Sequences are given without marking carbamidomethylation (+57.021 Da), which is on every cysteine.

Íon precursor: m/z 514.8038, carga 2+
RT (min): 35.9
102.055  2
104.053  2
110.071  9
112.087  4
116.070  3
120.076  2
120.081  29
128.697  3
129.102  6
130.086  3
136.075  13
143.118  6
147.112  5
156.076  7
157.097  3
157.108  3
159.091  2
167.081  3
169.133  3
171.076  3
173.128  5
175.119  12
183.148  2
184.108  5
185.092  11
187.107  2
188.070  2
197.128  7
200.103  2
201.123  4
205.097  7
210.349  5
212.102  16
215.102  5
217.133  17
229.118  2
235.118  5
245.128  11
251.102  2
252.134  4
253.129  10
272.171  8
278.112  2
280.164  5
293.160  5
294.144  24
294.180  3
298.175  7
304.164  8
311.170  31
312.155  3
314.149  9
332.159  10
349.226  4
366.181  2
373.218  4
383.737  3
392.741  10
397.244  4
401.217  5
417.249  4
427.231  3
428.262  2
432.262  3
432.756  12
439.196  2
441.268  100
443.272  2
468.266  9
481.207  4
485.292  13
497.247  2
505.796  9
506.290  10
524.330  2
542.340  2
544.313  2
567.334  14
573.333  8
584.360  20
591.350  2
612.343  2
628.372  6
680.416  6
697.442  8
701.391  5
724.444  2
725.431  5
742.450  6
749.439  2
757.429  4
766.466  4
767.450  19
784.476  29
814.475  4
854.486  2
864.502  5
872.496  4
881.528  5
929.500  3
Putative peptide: APYLVGPRR
How sure: 90%
Modified residues: none
Formula: C47H77N15O11
Share of listed intensity explained: 22%
Bond coverage: 4 of 8
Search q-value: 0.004
Protein match: Uncharacterized protein LOC116301855 (LOC116301855, A0A6P8IJF6)
Protein positions: 3375-3383
Precursor neutral mass: 1027.593 Da
Order not shown by the fragments: A1-Y3, G6-R8
Peak identities: y1 (175.12) | y4 (485.29) | y5 (584.36) | y6 (697.44) | y6++ (349.23) | b3 (332.16) | b5 (544.31) | b8 (854.49) | y1-H2O (157.11) | y4-NH3 (468.27) | y5-NH3 (567.33) | y6-NH3 (680.42) | b3-H2O (314.15) | b4-H2O (427.23) | a3 (304.16) | prec-H2O++ (505.80) | prec-NH3++ (506.29) | Imm-R-NH3 (112.09) | Imm-Y (136.08)

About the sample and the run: Origin (species): Actinia fragacea. Sample details: extract: SDT buffer protein extract, trypsin digest. Proteolytic enzyme: trypsin. Instrument used: Q Exactive HF. Fragmentation used: HCD.